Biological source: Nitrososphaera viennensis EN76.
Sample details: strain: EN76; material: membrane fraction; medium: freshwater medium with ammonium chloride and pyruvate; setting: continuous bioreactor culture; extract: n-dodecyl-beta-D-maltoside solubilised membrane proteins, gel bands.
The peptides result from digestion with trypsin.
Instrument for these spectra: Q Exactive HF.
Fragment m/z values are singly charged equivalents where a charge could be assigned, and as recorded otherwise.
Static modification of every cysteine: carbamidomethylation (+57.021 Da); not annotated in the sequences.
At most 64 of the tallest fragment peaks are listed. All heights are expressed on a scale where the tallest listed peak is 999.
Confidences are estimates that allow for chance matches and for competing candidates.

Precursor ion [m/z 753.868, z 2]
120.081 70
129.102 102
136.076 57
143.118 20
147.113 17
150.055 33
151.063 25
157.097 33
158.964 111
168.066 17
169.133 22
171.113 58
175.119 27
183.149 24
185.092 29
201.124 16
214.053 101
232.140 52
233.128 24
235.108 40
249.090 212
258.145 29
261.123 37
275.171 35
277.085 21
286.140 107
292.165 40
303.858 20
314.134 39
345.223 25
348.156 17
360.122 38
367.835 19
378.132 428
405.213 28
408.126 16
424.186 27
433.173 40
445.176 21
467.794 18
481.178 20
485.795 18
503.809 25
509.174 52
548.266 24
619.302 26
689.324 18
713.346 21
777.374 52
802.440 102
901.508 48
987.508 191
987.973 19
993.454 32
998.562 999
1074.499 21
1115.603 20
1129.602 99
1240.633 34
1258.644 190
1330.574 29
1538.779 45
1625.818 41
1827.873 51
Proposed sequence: TM(ox)EMPVSQELLGR
Match probability: 0.99
Modifications: oxidation on M2
Calculated monoisotopic mass: 1505.7218 Da
Intensity explained: 59%
Backbone bonds with an ion: 8 of 12
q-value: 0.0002
Protein: A-type ATP synthase subunit B (atpB, A0A060HSU8)
Protein positions: 81-93
Observed mass: 1505.721 Da
Residues the ladder does not order: T1-M2, S7-L10
Ions assigned: 998.562 y9 | 378.132 b3 | 249.090 b2 | 1258.644 y11 | 802.440 y7 | 1129.602 y10 | 171.113 LG internal | 509.174 b4 | 232.140 y2 | 901.508 y8 | 314.134 b3-CH4SO | 360.122 b3-H2O | 1240.633 y11-H2O | 185.092 b2-CH4SO | 175.119 y1 | 345.223 y3 | 277.085 M(ox)E internal | 445.176 b4-CH4SO | 143.118 LG-CO internal | 481.178 a4 | 408.126 M(ox)EM internal